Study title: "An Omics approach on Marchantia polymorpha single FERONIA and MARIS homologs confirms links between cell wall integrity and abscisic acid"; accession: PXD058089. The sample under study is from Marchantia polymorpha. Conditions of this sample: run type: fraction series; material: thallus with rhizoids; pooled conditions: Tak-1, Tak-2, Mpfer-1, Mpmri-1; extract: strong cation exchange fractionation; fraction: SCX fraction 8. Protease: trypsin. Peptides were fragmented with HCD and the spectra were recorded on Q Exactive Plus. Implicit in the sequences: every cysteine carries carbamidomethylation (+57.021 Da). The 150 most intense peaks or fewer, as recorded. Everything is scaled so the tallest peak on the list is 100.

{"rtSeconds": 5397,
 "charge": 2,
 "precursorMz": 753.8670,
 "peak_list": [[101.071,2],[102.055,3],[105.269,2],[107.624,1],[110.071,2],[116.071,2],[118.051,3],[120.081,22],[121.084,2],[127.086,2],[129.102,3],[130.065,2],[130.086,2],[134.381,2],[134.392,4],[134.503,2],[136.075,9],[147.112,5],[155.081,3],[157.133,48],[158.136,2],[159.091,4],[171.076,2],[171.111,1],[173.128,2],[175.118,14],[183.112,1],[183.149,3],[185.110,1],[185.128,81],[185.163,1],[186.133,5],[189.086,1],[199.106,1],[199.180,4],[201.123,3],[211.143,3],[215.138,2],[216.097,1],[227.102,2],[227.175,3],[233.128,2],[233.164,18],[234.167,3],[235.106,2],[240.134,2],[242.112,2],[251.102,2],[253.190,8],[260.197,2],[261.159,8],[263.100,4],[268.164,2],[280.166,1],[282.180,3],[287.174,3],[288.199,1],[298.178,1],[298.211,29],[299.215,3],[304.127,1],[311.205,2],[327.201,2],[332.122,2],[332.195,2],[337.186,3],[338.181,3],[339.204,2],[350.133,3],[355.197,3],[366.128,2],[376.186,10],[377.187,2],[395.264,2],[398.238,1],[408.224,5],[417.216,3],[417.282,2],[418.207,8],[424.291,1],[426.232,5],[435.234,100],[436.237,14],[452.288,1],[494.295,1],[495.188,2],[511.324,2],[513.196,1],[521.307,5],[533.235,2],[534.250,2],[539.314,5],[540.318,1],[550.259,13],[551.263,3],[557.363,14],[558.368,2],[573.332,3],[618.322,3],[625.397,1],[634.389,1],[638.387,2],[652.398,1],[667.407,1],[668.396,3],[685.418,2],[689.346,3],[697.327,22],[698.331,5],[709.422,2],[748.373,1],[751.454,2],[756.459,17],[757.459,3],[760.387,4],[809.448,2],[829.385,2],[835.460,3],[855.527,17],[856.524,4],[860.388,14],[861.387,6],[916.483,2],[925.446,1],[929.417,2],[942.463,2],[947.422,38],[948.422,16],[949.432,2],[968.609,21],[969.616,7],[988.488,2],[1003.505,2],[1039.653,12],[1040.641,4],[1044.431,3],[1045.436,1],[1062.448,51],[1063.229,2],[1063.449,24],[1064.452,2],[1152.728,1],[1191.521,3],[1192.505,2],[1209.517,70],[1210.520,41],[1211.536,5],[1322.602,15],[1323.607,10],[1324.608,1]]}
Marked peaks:
- 435.23: y3
- 185.13: b2
- 1209.52: y9
- 1062.45: y8
- 157.13: a2
- 1210.52: y9 isotope
- 947.42: y7
- 298.21: b3
- 1063.45: y8 isotope
- 120.08: imm(F)
- 697.33: y5
- 233.16: internal IF-CO
- 948.42: y7 isotope
- 1322.60: y10
- 860.39: y6
- 175.12: y1
- 436.24: y3 isotope
- 550.26: y4
- 376.19: internal IFD
- 1323.61: y10 isotope
- 136.08: imm(Y)
- 261.16: internal IF
- 418.21: y3-NH3
- 861.39: y6 isotope
- 698.33: y5 isotope
- 186.13: b2 isotope
- 199.18: internal LI-CO
- 263.10: internal FD
- 227.18: internal LI
- 299.22: b3 isotope
- 551.26: y4 isotope
- 1044.43: y8-H2O
- 350.13: internal FDS
- 338.18: y2
- 234.17: internal IF-CO isotope
- 1064.45: y8 2nd isotope
- 533.24: y4-NH3
- 158.14: a2 isotope
- 929.42: y7-H2O
- 949.43: y7 2nd isotope
- 235.11: internal FD-CO
- 332.12: internal FDS-H2O
- 366.13: internal DSY
- 377.19: internal IFD isotope
- 251.10: internal SY
- 121.08: imm(F) isotope
- 513.20: internal FDSY
- 1045.44: y8-H2O isotope
- 1324.61: y10 2nd isotope
What it could be:
- ALIFDSYFDPYR | 99%
Chemical formula: C73H99N15O20; Explained intensity: 71%; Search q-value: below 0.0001; Protein: Translation factor GUF1 homolog, chloroplastic (Mp_7g18810, A0AAF6C177); Organism: Marchantia polymorpha; Observed mass: 1505.719 Da
Looks chimeric with: LSGPLALVAQPSLLK, 2+, precursor 753.97. Ions: y1 147.11, b2 201.12, y2 260.20, b4 355.20, b6 539.31, y5 557.36, b7 652.40, y6 685.42, y7 756.46, y8 855.53, y9 968.61, y10 1039.65, y11 1152.73